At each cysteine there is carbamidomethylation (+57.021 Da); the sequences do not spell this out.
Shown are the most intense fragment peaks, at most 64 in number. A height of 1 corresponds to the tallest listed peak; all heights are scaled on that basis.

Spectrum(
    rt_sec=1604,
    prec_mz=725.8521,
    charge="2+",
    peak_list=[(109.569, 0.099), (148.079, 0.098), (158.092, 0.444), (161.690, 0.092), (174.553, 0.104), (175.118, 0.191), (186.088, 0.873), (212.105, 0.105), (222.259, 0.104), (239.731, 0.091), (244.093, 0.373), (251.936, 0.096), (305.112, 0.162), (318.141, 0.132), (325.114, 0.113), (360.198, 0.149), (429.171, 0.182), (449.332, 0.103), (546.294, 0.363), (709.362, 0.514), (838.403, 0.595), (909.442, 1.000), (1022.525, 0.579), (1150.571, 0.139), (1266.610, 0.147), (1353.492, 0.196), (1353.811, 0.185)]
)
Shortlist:
1) NADQLAEYSVANR (prob. 99%)
Theoretical neutral mass: 1449.6848 Da | Backbone bonds with an ion: 9 of 12 | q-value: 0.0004 | Protein: Uncharacterized protein (SMACR_00225, A0A8S9A4Q3) | Protein's organism: Sordaria macrospora
Ions assigned:
y1	175.12
y3	360.20
y5	546.29
y6	709.36
y7	838.40
y8	909.44
y9	1022.53
y10	1150.57
b2	186.09
b4	429.17
a2	158.09
int DQ	244.09

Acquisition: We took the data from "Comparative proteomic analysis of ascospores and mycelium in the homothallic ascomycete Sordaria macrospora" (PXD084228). Sample species: Sordaria macrospora. Sample details: genotype: wild type; medium: SWG medium. The sample was digested using trypsin. Fragmentation: HCD; instrument: Q Exactive HF.